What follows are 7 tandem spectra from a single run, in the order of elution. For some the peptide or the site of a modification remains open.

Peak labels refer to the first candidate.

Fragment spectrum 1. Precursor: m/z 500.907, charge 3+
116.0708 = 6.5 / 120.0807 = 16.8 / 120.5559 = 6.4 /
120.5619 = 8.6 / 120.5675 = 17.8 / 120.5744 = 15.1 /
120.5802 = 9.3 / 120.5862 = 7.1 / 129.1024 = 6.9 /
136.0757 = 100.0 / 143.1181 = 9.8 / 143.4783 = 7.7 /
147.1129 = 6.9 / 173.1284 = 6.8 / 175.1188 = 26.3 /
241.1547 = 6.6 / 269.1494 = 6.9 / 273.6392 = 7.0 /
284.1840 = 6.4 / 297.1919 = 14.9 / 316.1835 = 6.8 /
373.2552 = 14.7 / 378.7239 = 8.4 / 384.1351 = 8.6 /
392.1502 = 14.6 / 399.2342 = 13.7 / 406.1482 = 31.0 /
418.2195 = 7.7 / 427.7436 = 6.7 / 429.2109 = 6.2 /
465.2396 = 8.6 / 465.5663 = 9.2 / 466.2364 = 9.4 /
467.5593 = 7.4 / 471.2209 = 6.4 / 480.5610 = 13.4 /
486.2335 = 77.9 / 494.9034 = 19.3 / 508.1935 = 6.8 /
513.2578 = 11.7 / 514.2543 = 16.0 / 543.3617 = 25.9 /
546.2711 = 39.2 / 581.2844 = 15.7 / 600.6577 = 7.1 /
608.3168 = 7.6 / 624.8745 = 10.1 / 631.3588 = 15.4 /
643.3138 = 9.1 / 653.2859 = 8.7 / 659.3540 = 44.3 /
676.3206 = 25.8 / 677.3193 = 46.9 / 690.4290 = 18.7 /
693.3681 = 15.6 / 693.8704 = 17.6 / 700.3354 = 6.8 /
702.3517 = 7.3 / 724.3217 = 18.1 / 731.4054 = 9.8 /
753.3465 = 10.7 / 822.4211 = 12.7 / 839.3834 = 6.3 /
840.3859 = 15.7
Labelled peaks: 175.1188 (y1 +R), 373.2552 (y3 +VV), 543.3617 (y5 +GI), 690.4290 (y6 +F), 429.2109 (y7++ +E(+37.95)), 643.3138 (y11++), 700.3354 (y12++ +N), 840.3859 (y7-NH3), 494.9034 (precursor-H2O+++), 120.0807 (immonium F)
Candidate: TNINNSEFGIVVR with a calcium ion in place of two protons (+37.947 Da); the site is not settled
ID confidence: 0.90
Taxon: Caenorhabditis elegans

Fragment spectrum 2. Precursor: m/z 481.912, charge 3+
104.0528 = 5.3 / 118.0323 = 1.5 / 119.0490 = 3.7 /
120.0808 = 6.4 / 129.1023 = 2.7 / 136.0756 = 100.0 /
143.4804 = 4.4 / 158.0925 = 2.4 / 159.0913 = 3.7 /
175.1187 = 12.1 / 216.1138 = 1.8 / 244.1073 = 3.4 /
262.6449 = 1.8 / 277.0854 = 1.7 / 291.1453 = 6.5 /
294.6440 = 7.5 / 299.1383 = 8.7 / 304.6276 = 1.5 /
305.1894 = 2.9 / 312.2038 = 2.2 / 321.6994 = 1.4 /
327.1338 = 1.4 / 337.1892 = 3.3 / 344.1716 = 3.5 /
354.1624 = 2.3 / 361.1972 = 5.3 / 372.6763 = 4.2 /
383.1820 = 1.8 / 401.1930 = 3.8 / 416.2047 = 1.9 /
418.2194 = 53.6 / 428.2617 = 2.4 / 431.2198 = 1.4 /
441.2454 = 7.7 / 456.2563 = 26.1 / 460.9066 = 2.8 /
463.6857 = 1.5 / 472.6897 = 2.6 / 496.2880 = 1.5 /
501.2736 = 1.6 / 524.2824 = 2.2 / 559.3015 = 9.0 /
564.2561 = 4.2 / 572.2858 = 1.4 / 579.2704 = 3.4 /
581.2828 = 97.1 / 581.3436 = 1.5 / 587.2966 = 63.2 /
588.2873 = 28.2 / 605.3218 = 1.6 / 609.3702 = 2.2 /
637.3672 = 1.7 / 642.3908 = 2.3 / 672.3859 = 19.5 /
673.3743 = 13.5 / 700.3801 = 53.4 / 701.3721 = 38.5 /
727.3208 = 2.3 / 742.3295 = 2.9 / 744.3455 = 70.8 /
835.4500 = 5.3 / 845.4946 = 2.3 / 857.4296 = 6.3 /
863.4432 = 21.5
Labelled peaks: 175.1187 (y1 +R), 361.1972 (y2 +W), 418.2194 (y3 +G), 581.2828 (y4 +Y), 291.1453 (y4++), 744.3455 (y5 +Y), 372.6763 (y5++), 857.4296 (y6 +I), 456.2563 (b3 +(+57.02)-RLE), 587.2966 (b4 +M), 700.3801 (b5 +I), 863.4432 (b6 +Y), 158.0925 (y1-NH3), 344.1716 (y2-NH3), 401.1930 (y3-NH3), 564.2561 (y4-NH3), 727.3208 (y5-NH3), 428.2617 (a3), 559.3015 (a4), 672.3859 (a5), 835.4500 (a6), 216.1138 (int. GW-CO), 244.1073 (int. GW), 299.1383 (int. YY-CO), 327.1338 (int. YY), 104.0528 (immonium M), 136.0756 (immonium Y), 159.0913 (immonium W)
Candidate: (+57.02)-RLEMIYYGWR
ID confidence: 0.40
Close rivals: RLE(+57.02)MIYYGWR 0.25
Positional isomers that this scan does not fully resolve.

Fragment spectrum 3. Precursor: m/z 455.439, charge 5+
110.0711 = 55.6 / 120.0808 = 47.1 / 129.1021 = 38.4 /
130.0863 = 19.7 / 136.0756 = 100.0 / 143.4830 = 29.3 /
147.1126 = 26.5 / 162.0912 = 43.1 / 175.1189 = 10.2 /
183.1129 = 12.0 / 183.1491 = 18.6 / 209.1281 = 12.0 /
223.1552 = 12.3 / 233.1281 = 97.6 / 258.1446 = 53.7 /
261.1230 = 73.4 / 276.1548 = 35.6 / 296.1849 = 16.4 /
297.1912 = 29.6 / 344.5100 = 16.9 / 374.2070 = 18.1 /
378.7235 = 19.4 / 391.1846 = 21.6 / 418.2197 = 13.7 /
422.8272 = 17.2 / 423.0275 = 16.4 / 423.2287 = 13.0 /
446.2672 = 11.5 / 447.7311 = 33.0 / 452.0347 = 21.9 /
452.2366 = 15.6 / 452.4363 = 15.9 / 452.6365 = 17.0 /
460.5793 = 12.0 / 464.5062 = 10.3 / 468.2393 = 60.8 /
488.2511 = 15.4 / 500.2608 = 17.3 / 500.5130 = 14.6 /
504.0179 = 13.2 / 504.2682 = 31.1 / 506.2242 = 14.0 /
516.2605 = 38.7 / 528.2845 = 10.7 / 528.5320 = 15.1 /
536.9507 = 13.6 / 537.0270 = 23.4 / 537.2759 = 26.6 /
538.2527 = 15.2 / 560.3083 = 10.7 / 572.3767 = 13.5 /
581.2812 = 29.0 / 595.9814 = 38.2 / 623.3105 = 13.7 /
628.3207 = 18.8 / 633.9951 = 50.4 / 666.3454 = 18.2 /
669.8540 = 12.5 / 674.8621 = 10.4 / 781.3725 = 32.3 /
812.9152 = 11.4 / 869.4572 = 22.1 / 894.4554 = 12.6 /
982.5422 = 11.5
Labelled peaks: 147.1126 (y1 +K), 276.1548 (y2 +E), 391.1846 (y3 +D), 538.2527 (y4 +F), 666.3454 (y5 +K), 781.3725 (y6 +D), 894.4554 (y7 +I), 447.7311 (y7++), 516.2605 (y8++ +H), 344.5100 (y8+++), 669.8540 (y11++ +PPL), 595.9814 (y14+++ +YQR), 633.9951 (y15+++ +N), 261.1230 (b2 +(+26.02)-YA), 374.2070 (b3 +L), 488.2511 (b4 +N), 468.2393 (b7++ +YQR), 460.5793 (b11+++), 129.1021 (y1-H2O), 130.0863 (y1-NH3), 258.1446 (y2-H2O), 162.0912 (a1), 233.1281 (a2), 452.0347 (precursor-NH3^5), 506.2242 (int. DKFD), 110.0711 (immonium H), 120.0808 (immonium F), 136.0756 (immonium Y), 452.2366 (precursor-NH3^5 13C), 452.4363 (precursor-NH3^5 13C2), 452.6365 (precursor-NH3^5 13C3)
Candidate: (+26.02)-YALNYQRPPLHIDKFDEK
ID confidence: 0.90
Explained intensity: 66%
Cleavages seen: 12 of 17
Taxon: Caenorhabditis elegans
Residues the ladder does not order: Y1-A2, Y5-R7, P8-L10

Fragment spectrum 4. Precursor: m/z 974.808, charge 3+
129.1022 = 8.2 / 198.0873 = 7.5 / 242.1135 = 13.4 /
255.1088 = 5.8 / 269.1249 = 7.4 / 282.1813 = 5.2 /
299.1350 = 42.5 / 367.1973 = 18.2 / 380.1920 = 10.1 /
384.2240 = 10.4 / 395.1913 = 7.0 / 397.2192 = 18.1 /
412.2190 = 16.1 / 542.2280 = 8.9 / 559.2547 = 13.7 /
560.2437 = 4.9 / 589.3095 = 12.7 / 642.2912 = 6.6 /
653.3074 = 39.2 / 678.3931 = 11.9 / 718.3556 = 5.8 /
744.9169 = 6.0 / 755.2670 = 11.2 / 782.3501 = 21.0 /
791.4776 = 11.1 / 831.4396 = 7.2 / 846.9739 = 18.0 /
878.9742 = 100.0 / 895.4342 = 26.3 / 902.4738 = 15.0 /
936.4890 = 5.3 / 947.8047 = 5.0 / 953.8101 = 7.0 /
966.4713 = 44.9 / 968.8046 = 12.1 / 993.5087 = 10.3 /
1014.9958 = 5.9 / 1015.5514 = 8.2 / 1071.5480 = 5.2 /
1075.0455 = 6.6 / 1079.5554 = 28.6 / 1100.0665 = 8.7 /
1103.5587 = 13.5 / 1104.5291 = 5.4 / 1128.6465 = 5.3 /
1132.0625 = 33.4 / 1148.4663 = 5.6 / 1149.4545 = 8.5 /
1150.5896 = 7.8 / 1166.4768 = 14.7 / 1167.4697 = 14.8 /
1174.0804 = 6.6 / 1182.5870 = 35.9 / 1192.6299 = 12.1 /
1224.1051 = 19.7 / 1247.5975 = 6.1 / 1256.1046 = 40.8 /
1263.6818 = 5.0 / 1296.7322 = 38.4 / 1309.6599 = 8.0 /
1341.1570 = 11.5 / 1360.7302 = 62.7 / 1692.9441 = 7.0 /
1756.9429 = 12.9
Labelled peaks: none made
Candidate: no confident match

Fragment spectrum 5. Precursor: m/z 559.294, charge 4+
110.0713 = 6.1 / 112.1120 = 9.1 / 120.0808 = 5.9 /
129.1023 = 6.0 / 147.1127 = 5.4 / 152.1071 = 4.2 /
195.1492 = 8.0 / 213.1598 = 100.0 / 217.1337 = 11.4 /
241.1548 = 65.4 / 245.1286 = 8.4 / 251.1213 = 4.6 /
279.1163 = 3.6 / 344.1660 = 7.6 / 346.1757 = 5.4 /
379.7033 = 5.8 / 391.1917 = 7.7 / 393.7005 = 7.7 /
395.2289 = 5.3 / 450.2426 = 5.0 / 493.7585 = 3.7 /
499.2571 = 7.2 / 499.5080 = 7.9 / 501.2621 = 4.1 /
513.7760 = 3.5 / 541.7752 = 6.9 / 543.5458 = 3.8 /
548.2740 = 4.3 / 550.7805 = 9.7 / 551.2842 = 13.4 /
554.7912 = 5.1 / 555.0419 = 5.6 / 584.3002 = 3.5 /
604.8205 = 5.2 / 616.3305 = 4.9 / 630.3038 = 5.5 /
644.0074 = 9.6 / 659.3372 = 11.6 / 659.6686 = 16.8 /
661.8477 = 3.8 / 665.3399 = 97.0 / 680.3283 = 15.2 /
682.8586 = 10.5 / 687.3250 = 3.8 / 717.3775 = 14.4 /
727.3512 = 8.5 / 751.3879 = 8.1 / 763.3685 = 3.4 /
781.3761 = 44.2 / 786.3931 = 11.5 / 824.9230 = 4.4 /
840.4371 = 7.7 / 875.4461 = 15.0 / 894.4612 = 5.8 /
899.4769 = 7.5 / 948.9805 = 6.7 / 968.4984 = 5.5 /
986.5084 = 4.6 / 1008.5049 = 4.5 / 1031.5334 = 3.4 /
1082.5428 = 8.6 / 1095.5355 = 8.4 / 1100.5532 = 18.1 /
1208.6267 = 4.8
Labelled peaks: 147.1127 (y1 +K), 551.2842 (y4 +M(+15.99)KE), 680.3283 (y5 +E), 781.3761 (y6 +T), 391.1917 (y6++), 894.4612 (y7 +I), 1008.5049 (y8 +N), 1095.5355 (y9 +S), 548.2740 (y9++), 1208.6267 (y10 +I), 682.8586 (y12++ +GV), 751.3879 (y13++ +H), 501.2621 (y13+++), 824.9230 (y14++ +F), 875.4461 (y15++ +T), 948.9805 (y16++ +F), 665.3399 (y17+++ +P), 499.2571 (y17++++), 241.1548 (b2 +(+26.02)-IT), 513.7760 (b9++), 129.1023 (y1-H2O), 616.3305 (y5-CH4SO), 717.3775 (y6-CH4SO), 763.3685 (y6-H2O), 1031.5334 (y9-CH4SO), 661.8477 (b12-H2O++), 112.1120 (a1), 213.1598 (a2), 554.7912 (precursor-H2O++++), 555.0419 (precursor-NH3++++), 217.1337 (int. PF-CO), 245.1286 (int. PF), 346.1757 (int. TPF), 630.3038 (int. PFTFH), 687.3250 (int. PFTFHG), 110.0713 (immonium H), 120.0808 (immonium F), 499.5080 (y17++++ 13C)
Candidate: (+26.02)-ITPFTFHGVISNITEM(+15.99)KEK
ID confidence: 0.75

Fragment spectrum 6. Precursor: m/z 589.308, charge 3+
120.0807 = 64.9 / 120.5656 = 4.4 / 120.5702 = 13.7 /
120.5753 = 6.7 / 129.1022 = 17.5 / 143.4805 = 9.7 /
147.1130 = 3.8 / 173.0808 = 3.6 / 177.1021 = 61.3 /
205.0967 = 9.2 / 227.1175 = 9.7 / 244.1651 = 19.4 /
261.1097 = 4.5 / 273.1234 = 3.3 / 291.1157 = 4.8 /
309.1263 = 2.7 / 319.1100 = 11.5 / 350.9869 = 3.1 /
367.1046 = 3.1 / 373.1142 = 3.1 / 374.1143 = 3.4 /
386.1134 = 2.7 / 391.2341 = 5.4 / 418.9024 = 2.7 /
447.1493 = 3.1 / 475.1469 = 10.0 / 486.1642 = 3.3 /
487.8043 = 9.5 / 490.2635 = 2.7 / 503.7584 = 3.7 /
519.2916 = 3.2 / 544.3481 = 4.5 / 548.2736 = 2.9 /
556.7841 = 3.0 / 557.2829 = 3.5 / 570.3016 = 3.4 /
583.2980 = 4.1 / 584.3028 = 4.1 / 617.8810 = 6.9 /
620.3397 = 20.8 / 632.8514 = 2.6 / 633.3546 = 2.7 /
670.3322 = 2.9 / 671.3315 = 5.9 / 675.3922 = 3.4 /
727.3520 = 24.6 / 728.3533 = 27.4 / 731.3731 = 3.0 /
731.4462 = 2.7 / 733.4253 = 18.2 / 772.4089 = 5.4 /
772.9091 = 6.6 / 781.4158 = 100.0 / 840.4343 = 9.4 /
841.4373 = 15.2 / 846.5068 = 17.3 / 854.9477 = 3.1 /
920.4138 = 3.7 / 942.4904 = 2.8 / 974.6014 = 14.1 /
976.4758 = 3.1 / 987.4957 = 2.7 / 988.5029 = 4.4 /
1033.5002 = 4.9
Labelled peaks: 147.1130 (y1 +K), 244.1651 (y2 +P), 391.2341 (y3 +F), 519.2916 (y4 +Q), 620.3397 (y5 +T), 733.4253 (y6 +L), 846.5068 (y7 +L), 974.6014 (y8 +K), 487.8043 (y8++), 544.3481 (y9++ +I), 617.8810 (y10++ +F), 675.3922 (y11++ +D), 781.4158 (y13++ +D(-18.01)D), 854.9477 (y14++ +F), 570.3016 (y14+++), 205.0967 (b2 +GF), 920.4138 (b8), 1033.5002 (b9 +L), 129.1022 (y1-H2O), 772.4089 (y13-H2O++), 772.9091 (y13-NH3++), 177.1021 (a2), 475.1469 (int. FD(-18.01)DD), 490.2635 (int. LTQF), 120.0807 (immonium F)
Candidate: GFD(-18.01)DDFIKLLTQFPK
ID confidence: 0.40
Close rivals: GFDD(-18.01)DFIKLLTQFPK 0.40; GFDDD(-18.01)FIKLLTQFPK 0.05
Positional isomers that this scan does not fully resolve.
Taxon: Caenorhabditis elegans

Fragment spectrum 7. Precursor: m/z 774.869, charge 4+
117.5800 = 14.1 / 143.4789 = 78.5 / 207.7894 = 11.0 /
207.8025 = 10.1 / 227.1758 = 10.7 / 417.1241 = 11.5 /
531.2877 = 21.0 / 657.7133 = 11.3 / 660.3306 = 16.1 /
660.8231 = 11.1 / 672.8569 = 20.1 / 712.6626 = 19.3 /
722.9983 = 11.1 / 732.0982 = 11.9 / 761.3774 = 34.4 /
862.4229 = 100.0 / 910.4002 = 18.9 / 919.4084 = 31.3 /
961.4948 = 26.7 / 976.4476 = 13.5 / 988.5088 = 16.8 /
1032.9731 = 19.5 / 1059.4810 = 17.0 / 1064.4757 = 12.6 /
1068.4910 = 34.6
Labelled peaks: 531.2877 (y4), 660.3306 (y5 +E), 761.3774 (y6 +T), 862.4229 (y7 +T), 961.4948 (y8 +V), 919.4084 (b16++), 1032.9731 (b18++ +LN), 1068.4910 (b19++ +A), 910.4002 (b16-H2O++), 1059.4810 (b19-H2O++)
Candidate: GTLQTM(+31.99)MAENIRDNTELNAVTTELQDR
ID confidence: 0.15
Close rivals: GTLQTMM(+31.99)AENIRDNTELNAVTTELQDR 0.15
Positional isomers that this scan does not fully resolve.

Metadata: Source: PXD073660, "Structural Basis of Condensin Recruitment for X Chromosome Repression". Source species: Caenorhabditis elegans. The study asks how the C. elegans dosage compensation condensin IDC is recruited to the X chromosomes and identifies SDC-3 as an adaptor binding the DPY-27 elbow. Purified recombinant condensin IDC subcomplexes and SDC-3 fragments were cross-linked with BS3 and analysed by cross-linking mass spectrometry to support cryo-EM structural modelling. Recombinant proteins cross-linked with 0.5 mM BS3, cross-linked bands excised from SDS-PAGE, in-gel trypsin digest; Vanquish Neo with 50 cm µPAC Neo column, 60 min gradient; Orbitrap Ascend DDA, stepped HCD. Sample details: treatment: BS3 cross-linking; dose: 0.5 mM BS3; extract: in-gel trypsin digest of cross-linked bands. The proteins were cleaved with trypsin. The mass spectrometer used for acquisition was Orbitrap Ascend.